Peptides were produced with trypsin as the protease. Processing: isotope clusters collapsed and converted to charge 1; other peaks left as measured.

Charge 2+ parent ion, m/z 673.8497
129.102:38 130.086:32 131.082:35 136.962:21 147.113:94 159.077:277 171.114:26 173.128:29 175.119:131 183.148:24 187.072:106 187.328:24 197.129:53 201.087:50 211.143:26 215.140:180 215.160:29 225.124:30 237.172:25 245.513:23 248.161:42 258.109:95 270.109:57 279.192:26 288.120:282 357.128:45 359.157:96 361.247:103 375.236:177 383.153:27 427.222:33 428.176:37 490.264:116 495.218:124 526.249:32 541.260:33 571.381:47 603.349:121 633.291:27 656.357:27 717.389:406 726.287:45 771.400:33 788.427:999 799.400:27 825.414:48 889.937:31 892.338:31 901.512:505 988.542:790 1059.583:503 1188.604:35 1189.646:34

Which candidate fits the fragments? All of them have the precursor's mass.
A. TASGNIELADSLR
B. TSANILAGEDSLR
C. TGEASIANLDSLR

Option C: TGEASIANLDSLR.

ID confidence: very strong, 99%
Peaks accounted for: 788.427: y7; 988.542: y9; 901.512: y8; 1059.583: y10; 717.389: y6; 288.120: b3; 159.077: b2; 375.236: y3; 175.119: y1; 603.349: y5; 490.264: y4; 187.072: int GE; 359.157: b4; 258.109: int GEA; 270.109: b3-H2O; 201.087: int EA; 428.176: b5-H2O; 131.082: a2; 771.400: y7-NH3; 541.260: b6-H2O